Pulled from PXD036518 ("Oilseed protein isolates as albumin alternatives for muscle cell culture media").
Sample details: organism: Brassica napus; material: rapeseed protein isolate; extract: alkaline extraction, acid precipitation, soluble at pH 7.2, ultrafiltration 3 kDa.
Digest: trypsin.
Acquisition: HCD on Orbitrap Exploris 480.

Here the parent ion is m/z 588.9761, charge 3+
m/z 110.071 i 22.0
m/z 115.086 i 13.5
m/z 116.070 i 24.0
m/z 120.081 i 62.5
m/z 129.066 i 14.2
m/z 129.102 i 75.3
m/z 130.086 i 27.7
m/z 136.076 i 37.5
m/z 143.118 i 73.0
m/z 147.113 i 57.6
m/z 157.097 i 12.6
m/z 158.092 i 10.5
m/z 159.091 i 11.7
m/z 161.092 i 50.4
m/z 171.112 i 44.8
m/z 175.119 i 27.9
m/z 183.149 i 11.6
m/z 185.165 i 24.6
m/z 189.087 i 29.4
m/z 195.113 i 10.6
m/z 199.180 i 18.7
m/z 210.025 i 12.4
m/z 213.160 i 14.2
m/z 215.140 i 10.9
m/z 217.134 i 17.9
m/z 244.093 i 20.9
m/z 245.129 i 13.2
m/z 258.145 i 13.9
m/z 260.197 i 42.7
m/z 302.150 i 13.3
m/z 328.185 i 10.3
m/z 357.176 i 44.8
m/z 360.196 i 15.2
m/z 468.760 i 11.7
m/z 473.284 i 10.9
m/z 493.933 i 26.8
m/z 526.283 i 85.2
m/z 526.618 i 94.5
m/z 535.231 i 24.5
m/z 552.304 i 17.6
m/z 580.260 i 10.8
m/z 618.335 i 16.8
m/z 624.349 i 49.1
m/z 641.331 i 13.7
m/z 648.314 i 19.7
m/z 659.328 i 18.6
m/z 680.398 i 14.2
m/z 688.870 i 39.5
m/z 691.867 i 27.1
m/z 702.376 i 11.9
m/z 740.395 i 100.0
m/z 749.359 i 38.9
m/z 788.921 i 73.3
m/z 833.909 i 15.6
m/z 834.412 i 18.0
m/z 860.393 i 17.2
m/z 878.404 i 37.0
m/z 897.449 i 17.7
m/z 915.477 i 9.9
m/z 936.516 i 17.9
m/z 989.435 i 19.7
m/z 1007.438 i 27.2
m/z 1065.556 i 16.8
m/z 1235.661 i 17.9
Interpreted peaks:
| m/z | ion |
|---|---|
| 740.40 | y13++ |
| 526.62 | y14+++ 13C |
| 526.28 | y14+++ |
| 129.10 | y1-H2O |
| 788.92 | y14++ |
| 120.08 | imm. F |
| 147.11 | y1 |
| 161.09 | a2 |
| 357.18 | internal GLEG |
| 260.20 | y2 |
| 136.08 | imm. Y |
| 189.09 | b2 |
| 130.09 | y1-NH3 |
| 691.87 | y12++ |
| 493.93 | y13+++ |
| 1235.66 | y11 |
| 936.52 | y8 |
| 552.30 | y4 |
| 618.34 | y11++ |
| 1065.56 | y9 |
| 680.40 | y5 |
| 258.15 | a3 |
| 641.33 | internal PPFGLE |
| 302.15 | internal PFG |
| 468.76 | y8++ |
Suggested sequence: TSPPFGLEGAQKYELK (0.99)
PTMs: none
Chemical formula: C81H125N19O25
Error: -1.7 ppm
Backbone bonds with an ion: 10 of 15
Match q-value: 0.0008
Precursor neutral mass: 1763.906 Da